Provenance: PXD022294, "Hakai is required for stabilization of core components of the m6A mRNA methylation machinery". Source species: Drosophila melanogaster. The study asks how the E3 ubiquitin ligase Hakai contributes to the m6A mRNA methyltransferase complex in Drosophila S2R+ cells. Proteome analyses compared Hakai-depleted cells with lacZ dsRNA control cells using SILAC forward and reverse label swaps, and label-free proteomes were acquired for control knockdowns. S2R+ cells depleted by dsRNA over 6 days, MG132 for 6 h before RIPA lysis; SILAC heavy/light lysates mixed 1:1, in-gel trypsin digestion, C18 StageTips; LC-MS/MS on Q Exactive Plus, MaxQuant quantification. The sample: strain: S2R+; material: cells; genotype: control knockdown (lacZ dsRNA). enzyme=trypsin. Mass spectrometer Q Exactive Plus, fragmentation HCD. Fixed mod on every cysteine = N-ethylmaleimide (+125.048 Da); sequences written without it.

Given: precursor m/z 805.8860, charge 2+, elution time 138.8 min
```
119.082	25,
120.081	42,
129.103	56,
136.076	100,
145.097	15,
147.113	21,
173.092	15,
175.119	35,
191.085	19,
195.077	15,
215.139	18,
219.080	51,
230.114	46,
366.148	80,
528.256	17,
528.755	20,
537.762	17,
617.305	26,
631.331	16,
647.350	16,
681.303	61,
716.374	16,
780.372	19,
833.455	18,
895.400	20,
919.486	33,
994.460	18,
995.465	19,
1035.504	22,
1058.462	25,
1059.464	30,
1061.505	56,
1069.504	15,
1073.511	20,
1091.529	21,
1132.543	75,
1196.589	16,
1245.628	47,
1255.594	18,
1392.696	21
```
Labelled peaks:
mz,ion
120.081,Imm-F
175.119,y1
191.085,a2
219.080,b2
366.148,b3
647.350,y6
833.455,y8
1061.505,y9
1132.543,y10
1245.628,y11
1392.696,y12
Peptide call: M(ox)AFLACSVQATTAR, probability 0.99
Formula: C68H111N19O22S2
Monoisotopic mass: 1609.7592 Da
Species: Drosophila melanogaster